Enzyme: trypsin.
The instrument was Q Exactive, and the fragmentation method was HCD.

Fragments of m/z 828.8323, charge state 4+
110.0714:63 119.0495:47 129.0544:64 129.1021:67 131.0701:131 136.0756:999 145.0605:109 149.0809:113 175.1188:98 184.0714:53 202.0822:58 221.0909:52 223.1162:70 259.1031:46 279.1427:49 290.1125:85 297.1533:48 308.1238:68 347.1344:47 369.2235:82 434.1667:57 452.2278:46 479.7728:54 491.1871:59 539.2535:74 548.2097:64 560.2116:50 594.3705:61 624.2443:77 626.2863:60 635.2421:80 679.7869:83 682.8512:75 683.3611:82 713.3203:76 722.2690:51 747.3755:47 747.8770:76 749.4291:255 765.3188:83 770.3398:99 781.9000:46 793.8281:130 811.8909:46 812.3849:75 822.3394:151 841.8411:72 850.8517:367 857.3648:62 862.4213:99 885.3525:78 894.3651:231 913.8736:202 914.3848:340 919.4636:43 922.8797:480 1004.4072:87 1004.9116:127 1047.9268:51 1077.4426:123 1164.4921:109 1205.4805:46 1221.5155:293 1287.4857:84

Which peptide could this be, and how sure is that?
GSYGSGGSSYGSGGGSYGSGGGGGGHGSYGSGSSSGGYR
Chance of being right: 0.99

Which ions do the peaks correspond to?
mz,ion
136.0756,immonium Y
922.8797,y22²⁺
850.8517,y20²⁺
914.3848,y10
1221.5155,y13
894.3651,y21²⁺
913.8736,y22-H2O²⁺
822.3394,y19²⁺
793.8281,y18²⁺
1004.9116,y23²⁺ M+1
1077.4426,y11
145.0605,b2
1164.4921,y12
770.3398,y8
175.1188,y1
1004.4072,y23²⁺
290.1125,b3-H2O
1287.4857,b16-H2O
679.7869,y14²⁺
765.3188,y17²⁺
635.2421,b8-H2O
713.3203,y7
539.2535,y5
841.8411,y20-H2O²⁺
308.1238,b3
548.2097,b7-H2O
110.0714,immonium H
857.3648,y9
626.2863,y6
491.1871,b6-H2O
202.0822,internal GSG
434.1667,b5-H2O
184.0714,internal GSG-H2O
221.0909,internal YG
722.2690,b9-H2O
1047.9268,y24²⁺
347.1344,b4-H2O
259.1031,internal GSGG
1205.4805,y29²⁺
452.2278,y4

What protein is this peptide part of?
Keratin, type II cytoskeletal 1 (KRT1, P04264), residues 550 to 588.

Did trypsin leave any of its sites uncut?
Missed cleavages: none.